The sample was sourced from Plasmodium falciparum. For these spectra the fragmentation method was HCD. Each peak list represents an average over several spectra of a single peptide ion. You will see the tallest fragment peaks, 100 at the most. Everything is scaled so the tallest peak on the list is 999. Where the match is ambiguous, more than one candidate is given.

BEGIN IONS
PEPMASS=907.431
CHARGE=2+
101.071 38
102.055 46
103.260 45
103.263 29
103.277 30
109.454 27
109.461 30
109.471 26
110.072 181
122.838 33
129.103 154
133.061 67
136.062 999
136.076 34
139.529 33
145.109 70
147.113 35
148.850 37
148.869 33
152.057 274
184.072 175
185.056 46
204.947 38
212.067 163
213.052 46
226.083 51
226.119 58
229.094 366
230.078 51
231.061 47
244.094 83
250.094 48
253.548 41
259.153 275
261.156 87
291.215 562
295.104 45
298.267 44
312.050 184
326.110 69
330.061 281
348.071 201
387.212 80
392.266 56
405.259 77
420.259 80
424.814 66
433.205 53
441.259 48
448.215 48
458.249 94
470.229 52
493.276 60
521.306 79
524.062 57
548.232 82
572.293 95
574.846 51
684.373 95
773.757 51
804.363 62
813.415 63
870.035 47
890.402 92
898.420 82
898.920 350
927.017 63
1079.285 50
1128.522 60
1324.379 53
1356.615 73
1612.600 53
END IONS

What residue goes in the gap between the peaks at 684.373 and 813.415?
The gap equals 129.042 and corresponds to glutamate (E), which has a residue mass of 129.043.

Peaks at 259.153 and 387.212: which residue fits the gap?
Taking the difference yields 128.059, in agreement with glutamine (Q), residue mass 128.059.

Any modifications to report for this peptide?
Yes, record an iTRAQ 4-plex tag on the N-terminus and an iTRAQ 4-plex tag on K13.

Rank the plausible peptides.
(+144.10)-NQANNNNSEYTEK(+144.10)
Match probability: 0.99

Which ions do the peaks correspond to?
ion	m/z
y1+	291.215
p-NH3++	898.920
b1+	259.153
b4+	572.293
y4+	684.373
b3+	458.249
b2+	387.212
y2+	420.259
y3+	521.306
y10+	1356.615
tag ion	145.109
y5+	813.415
y8+	1128.522
E immonium	102.055
Q immonium	101.071
Y immonium	136.076